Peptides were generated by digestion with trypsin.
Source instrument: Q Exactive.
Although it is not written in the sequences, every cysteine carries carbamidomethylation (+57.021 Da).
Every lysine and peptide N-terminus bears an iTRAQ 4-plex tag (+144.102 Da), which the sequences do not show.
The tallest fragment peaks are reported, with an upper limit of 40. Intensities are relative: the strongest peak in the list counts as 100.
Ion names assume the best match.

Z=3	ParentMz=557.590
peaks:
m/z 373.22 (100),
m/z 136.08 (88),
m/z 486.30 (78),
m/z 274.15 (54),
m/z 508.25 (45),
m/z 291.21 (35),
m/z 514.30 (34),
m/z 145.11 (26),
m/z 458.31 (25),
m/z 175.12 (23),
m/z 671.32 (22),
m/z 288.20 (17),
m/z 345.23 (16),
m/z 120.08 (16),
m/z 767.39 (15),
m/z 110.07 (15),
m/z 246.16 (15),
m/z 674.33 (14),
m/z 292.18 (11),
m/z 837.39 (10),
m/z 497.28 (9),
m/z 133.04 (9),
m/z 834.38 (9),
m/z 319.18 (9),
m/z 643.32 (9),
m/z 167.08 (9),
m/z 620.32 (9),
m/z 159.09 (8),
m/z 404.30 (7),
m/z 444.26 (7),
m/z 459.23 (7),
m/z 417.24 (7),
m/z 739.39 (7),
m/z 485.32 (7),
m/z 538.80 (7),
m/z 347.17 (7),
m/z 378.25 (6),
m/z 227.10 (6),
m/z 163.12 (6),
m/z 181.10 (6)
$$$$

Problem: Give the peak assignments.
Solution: 120.08 imm(F); 133.04 imm(C(cam)); 136.08 imm(Y); 145.11 whole tag; 175.12 y1; 288.20 y2; 292.18 b1; 417.24 y3; 508.25 b3; 514.30 y4; 643.32 a4; 671.32 b4; 674.33 y5; 834.38 b5; 837.39 y6

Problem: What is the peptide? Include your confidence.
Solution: FTDYYYCPELR (99%)

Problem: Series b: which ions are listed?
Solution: b1, b3, b4 and b5.

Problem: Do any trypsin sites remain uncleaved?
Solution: Zero.

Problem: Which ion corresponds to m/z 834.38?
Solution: It is b5 at m/z 834.38: the first 5 residues (FTDYY), charge 1+.